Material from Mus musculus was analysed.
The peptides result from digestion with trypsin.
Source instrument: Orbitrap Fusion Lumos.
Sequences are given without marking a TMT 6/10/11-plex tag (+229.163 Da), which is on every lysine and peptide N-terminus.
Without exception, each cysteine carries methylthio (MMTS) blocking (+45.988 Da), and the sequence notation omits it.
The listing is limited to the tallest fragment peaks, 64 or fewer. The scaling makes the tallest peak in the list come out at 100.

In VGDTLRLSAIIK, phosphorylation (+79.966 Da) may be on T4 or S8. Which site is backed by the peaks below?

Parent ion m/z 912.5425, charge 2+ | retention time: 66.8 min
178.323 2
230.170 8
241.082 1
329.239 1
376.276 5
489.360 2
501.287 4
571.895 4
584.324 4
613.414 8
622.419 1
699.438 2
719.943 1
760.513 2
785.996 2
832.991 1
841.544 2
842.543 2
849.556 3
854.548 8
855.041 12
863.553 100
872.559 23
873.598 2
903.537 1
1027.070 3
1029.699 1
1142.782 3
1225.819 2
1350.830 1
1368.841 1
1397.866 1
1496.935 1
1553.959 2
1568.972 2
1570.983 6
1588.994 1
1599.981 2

The modification is on T4: VGDT(+79.97)LRLSAIIK. Evidence: y8^2 at 571.895, y6 at 873.598 and y8 at 1142.782. Fits T4. Does not fit S8.

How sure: very high, 99%
Marked peaks:
863.553: prec-98^2
613.414: y9-98^2
230.170: intact tag
376.276: y1
584.324: b4-98
501.287: b3
571.895: y8^2
1142.782: y8
489.360: y2
1225.819: y9-98
873.598: y6
699.438: y11-98^2
760.513: y5
903.537: prec-18^2
1397.866: y11-98
329.239: b1
1029.699: y7
1350.830: b11-98